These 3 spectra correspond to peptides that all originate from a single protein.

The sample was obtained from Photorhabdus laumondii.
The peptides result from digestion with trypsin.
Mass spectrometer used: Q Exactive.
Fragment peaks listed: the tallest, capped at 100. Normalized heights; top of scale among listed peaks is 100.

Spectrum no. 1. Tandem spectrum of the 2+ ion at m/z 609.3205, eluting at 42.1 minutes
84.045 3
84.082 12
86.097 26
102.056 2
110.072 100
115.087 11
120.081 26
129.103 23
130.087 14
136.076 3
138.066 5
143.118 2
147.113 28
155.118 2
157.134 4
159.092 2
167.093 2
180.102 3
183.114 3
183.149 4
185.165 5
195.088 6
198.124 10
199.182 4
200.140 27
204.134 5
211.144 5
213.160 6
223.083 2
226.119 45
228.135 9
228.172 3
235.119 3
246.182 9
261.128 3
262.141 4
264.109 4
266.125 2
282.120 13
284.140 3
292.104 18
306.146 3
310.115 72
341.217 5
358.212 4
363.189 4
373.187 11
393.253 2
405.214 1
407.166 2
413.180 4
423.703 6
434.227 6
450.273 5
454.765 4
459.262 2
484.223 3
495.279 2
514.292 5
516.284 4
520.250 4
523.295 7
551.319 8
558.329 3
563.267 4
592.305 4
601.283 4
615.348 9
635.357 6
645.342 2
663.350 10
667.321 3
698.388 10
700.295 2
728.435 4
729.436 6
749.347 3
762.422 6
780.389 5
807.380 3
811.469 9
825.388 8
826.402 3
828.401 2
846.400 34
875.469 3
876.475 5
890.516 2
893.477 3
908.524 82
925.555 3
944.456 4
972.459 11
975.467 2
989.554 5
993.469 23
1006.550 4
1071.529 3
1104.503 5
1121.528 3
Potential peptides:
* DGHPLFTGFVK [0.99]
Annotation: immonium K-NH3 (84.082) | immonium L/I (86.097) | immonium H (110.072) | immonium F (120.081) | y1-H2O+ (129.103) | y1-NH3+ (130.087) | y1+ (147.113) | int. GH-CO (167.093) | int. PL-CO (183.149) | int. GH (195.088) | int. PL (211.144) | y2-H2O+ (228.172) | int. HP (235.119) | y2+ (246.182) | a3+ (282.120) | b3-H2O+ (292.104) | int. FTG (306.146) | b3+ (310.115) | int. PLF (358.212) | y3+ (393.253) | int. TGFV (405.214) | b4+ (407.166) | y4+ (450.273) | y8++ (454.765) | int. PLFT (459.262) | int. HPLF (495.279) | y9-H2O++ (514.292) | int. PLFTG (516.284) | b5+ (520.250) | y9++ (523.295) | y5+ (551.319) | int. PLFTGF (663.350) | b6+ (667.321) | y6+ (698.388) | b8-H2O+ (807.380) | y7+ (811.469) | b8+ (825.388) | b8+ 13C (826.402) | y8-H2O+ (890.516) | y8+ (908.524) | a9+ (944.456) | b9+ (972.459) | b10+ (1071.529)

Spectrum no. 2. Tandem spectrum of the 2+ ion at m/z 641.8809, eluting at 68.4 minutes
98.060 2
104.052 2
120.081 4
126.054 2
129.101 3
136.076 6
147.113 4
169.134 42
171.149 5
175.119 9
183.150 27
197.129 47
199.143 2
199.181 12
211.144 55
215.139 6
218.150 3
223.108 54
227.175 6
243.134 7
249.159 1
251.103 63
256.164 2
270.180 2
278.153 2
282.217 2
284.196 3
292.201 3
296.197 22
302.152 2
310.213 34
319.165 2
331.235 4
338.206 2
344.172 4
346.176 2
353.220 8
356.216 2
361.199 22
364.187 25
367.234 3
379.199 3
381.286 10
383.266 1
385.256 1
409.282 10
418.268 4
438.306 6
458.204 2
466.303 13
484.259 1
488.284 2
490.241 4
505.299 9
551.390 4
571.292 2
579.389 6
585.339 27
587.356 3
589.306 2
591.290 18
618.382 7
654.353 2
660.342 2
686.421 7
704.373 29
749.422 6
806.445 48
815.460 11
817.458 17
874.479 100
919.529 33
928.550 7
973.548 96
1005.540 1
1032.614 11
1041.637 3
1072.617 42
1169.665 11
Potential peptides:
* LPVVGLITEWR [0.99]
Annotation: int. PV-CO (169.134) | int. VV-CO (171.149) | y1+ (175.119) | a2+ (183.150) | int. PV (197.129) | int. VV (199.143) | int. LI-CO (199.181) | b2+ (211.144) | int. IT (215.139) | int. LI (227.175) | int. VVG (256.164) | int. VGL (270.180) | a3+ (282.217) | int. GLI (284.196) | b3-H2O+ (292.201) | int. PVV (296.197) | b3+ (310.213) | y2-NH3+ (344.172) | int. PVVG (353.220) | y2+ (361.199) | a4+ (381.286) | int. VGLI (383.266) | b4+ (409.282) | a5+ (438.306) | b5+ (466.303) | y3+ (490.241) | a6+ (551.390) | b6+ (579.389) | y10++ (585.339) | y4+ (591.290) | y5+ (704.373) | y6+ (817.458) | y7+ (874.479) | y8+ (973.548) | y9+ (1072.617) | y10+ (1169.665)
Probable co-eluting peptide: SYIIGMLSSLAK (2+, m/z 641.86): y1+ (147.113) | y2+ (218.150) | b2+ (251.103) | y3+ (331.235) | b3+ (364.187) | y4+ (418.268) | y5+ (505.299) | y6+ (618.382) | y7+ (749.422) | y8+ (806.445) | y9+ (919.529) | y10+ (1032.614)

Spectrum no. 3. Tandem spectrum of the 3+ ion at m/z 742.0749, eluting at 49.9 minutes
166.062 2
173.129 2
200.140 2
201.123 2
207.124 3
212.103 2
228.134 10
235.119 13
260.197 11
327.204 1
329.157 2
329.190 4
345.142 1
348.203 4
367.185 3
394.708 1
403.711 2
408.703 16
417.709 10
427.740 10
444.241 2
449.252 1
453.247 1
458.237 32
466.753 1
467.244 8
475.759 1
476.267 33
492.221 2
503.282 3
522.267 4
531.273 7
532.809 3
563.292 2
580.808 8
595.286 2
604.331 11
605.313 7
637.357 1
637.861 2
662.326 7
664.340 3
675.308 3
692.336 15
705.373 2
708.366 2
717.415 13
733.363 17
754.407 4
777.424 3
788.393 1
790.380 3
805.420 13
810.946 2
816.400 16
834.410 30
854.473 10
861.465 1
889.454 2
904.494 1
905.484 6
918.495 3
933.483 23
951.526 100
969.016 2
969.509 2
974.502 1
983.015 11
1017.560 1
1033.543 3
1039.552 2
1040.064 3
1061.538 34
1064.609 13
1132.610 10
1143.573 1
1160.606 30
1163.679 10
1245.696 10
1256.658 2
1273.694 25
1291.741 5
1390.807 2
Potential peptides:
* RGDYLGATVQVIPHITNEIK [0.99]
Annotation: int. TV-CO (173.129) | int. VQ-CO (200.140) | int. TV (201.123) | int. PH-CO (207.124) | int. VQ (228.134) | int. PH (235.119) | y2+ (260.197) | int. VQV (327.204) | b3+ (329.157) | int. TNE (345.142) | int. IPH (348.203) | b7++ (367.185) | b8-H2O++ (408.703) | b8++ (417.709) | y7++ (427.740) | int. PHIT (449.252) | b9-H2O++ (458.237) | b9++ (467.244) | y8++ (476.267) | b4+ (492.221) | y4+ (503.282) | b10-H2O++ (522.267) | b10++ (531.273) | y9++ (532.809) | int. PHITN (563.292) | b11++ (580.808) | y5+ (604.331) | y11-NH3++ (637.861) | b6+ (662.326) | int. PHITNE (692.336) | a7+ (705.373) | y6+ (717.415) | b7+ (733.363) | b14++ (754.407) | b15++ (810.946) | b8-H2O+ (816.400) | b8+ (834.410) | y7+ (854.473) | b16++ (861.465) | a9+ (905.484) | b17++ (918.495) | b9+ (933.483) | y8+ (951.526) | b18-NH3++ (974.502) | b18++ (983.015) | a10+ (1033.543) | b19++ (1039.552) | b19++ 13C (1040.064) | b10+ (1061.538) | y9+ (1064.609) | a11+ (1132.610) | b11-NH3+ (1143.573) | b11+ (1160.606) | y10+ (1163.679) | a12+ (1245.696) | b12-NH3+ (1256.658) | b12+ (1273.694) | y11+ (1291.741) | y12+ (1390.807)

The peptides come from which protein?
CTP synthase (pyrG, Q7N836).

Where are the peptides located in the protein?
RGDYLGATVQVIPHITNEIK (105-124), LPVVGLITEWR (410-420), DGHPLFTGFVK (524-534).

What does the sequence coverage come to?
42 of its 545 residues (8%).